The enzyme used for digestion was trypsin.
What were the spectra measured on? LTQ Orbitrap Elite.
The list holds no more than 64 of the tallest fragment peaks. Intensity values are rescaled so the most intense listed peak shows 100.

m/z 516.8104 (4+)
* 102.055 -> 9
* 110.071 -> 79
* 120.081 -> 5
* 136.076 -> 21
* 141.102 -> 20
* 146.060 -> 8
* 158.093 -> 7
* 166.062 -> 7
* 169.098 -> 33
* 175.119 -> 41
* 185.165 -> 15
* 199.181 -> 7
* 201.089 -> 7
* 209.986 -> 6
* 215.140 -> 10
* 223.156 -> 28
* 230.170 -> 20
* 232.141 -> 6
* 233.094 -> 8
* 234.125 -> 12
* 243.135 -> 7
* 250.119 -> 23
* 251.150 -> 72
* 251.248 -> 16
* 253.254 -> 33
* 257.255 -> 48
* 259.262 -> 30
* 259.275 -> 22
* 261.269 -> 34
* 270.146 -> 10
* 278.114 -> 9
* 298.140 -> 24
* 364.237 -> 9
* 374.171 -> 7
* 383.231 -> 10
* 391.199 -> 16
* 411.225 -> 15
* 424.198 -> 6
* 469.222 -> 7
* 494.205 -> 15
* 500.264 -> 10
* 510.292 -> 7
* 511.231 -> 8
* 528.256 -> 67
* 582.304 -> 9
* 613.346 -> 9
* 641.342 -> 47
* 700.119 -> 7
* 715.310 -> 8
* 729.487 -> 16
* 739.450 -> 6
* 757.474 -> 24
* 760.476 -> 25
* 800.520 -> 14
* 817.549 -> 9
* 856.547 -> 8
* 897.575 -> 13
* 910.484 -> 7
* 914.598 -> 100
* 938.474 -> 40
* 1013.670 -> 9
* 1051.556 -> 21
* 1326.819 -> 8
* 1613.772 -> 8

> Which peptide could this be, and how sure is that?
NYLHLPAEIVPATLK(+229.16)R
Reliability: 0.99
Other possibilities: none

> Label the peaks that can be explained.
y(6) (914.598), imm(H) (110.071), int. LH (251.150), b(4) (528.256), b(5) (641.342), y(1) (175.119), b(8) (938.474), int. PA (169.098), int. LH-CO (223.156), y(12)-NH3 2+ (760.476), int. PAE (298.140), a(2) (250.119), b(9) (1051.556), imm(Y) (136.076), int. PA-CO (141.102), tag ion (230.170), b(3) (391.199), y(4)-NH3 (729.487), int. LPAE (411.225), y(5)-NH3 (800.520), y(6)-NH3 (897.575), int. PAT (270.146), int. PATL (383.231), int. TL (215.140), a(4) (500.264), imm(E) (102.055), y(7) (1013.670), int. LHL (364.237), a(5) (613.346), b(2) (278.114), y(5) (817.549), b(4)-NH3 (511.231), y(10) (1326.819), y(1)-NH3 (158.093), b(3)-NH3 (374.171), int. AE (201.089), int. PAEIV (510.292), a(8) (910.484), int. EI (243.135)